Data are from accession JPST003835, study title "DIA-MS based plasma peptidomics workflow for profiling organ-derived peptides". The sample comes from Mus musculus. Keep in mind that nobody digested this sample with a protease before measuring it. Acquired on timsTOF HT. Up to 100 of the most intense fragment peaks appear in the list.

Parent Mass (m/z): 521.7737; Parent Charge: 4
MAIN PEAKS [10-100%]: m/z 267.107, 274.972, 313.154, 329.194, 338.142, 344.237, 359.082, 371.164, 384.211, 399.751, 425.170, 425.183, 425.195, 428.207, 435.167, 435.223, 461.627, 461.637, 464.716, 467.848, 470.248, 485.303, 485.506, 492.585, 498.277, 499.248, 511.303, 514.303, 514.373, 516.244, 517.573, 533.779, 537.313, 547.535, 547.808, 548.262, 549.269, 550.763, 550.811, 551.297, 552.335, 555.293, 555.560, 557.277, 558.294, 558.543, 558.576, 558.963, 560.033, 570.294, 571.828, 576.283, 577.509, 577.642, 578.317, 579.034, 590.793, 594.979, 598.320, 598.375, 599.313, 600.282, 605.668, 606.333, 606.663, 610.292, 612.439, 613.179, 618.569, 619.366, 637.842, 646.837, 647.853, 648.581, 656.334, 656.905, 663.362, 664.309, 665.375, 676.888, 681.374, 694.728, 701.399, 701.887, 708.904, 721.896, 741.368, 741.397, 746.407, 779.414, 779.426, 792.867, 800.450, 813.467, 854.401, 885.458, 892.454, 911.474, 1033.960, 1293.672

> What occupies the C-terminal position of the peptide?
Phenylalanine, symbol F.

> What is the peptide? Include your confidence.
[Acetyl]-SHASPAAKPSNSKNPRVFF (99%)

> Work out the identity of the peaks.
267.107 [b2+], 313.154 [y2+], 338.142 [b3+], 425.183 [b4+], 551.297 [y4-NH3+], 558.294 [b16+++], 598.320 [y10++], 606.663 [y17+++], 637.842 [y11-H2O++], 646.837 [y11++], 664.309 [b7+], 665.375 [y5+], 701.887 [y12-H2O++], 746.407 [y13++], 779.414 [y6+]

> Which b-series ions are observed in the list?
b2, b3, b4, b7 and b16.

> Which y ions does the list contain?
y2, y5, y6, y10, y11, y13 and y17.

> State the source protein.
Peptidyl-prolyl cis-trans isomerase D (Ppid, Q9CR16), residues 2 to 20.